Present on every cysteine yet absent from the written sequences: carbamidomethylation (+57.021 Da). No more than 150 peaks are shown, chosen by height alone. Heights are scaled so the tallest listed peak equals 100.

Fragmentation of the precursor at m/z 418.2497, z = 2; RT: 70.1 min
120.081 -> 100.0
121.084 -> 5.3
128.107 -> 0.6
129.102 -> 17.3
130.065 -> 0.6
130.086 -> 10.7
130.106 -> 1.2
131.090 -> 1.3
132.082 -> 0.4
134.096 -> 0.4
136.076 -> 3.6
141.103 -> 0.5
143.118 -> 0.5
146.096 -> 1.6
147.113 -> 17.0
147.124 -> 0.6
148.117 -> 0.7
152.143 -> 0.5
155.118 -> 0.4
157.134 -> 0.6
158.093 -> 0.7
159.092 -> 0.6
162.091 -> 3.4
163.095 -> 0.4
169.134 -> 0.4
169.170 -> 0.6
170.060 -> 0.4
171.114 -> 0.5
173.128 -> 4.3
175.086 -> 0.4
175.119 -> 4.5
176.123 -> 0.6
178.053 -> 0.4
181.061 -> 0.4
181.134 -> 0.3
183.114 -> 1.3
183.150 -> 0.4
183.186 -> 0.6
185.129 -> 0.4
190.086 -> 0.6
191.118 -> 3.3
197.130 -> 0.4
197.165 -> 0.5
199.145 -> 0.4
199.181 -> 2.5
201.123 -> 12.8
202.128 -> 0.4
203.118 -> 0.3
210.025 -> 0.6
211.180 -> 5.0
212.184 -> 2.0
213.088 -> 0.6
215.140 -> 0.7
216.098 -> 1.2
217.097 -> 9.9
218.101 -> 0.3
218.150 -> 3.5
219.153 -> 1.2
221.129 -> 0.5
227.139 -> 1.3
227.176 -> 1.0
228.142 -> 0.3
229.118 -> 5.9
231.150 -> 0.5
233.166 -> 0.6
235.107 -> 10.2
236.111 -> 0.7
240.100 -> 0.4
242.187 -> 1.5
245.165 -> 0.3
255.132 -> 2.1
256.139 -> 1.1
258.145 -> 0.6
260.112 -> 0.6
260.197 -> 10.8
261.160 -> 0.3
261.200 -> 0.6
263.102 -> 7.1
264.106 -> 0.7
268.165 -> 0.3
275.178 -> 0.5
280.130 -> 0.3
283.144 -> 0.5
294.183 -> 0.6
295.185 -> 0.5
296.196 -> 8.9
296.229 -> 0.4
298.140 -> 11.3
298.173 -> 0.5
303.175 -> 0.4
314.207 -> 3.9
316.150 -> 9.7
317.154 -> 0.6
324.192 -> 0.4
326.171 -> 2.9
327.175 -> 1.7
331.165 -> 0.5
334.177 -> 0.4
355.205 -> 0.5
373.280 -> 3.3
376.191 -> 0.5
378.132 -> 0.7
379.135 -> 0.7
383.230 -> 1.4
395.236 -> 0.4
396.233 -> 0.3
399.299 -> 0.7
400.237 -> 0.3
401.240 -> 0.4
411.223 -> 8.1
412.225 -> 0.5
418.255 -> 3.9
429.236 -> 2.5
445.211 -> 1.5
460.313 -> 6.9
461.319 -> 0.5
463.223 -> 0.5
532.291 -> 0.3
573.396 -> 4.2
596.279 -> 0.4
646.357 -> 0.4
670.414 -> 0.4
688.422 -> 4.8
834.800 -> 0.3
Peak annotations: 120.081 immonium F; 121.084 immonium F iso1; 129.102 y1-H2O+; 130.086 y1-NH3+; 130.106 y1-H2O+ iso1; 131.090 y1-NH3+ iso1; 147.113 y1+; 148.117 y1+ iso1; 173.128 internal-IS-CO; 183.114 internal-IS-H2O; 199.181 internal-LI-CO; 201.123 internal-IS; 202.128 internal-IS iso1; 227.176 internal-LI; 229.118 internal-DI; 235.107 a2+; 236.111 a2+ iso1; 242.187 y2-H2O+; 260.197 y2+; 261.200 y2+ iso1; 263.102 b2+; 264.106 b2+ iso1; 296.196 internal-ISL-H2O; 298.140 internal-DIS-H2O; 314.207 internal-ISL; 316.150 internal-DIS; 317.154 internal-DIS iso1; 373.280 y3+; 376.191 b3+; 429.236 internal-DISL; 445.211 b4-H2O+; 460.313 y4+; 461.319 y4+ iso1; 463.223 b4+; 573.396 y5+; 670.414 y6-H2O+; 688.422 y6+
Suggested sequence: FDISLIK (firm)
Formula: C40H66N8O11 | Theoretical neutral mass: 834.4851 Da | Precursor mass error: -0.3 ppm | Matched intensity: 74% | Bond coverage: 6 of 6 | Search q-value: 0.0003

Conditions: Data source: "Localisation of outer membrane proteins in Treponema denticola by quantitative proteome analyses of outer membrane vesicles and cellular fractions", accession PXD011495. Organism of origin: Treponema denticola ATCC 35405. The protease used was trypsin. Instrument: Q Exactive.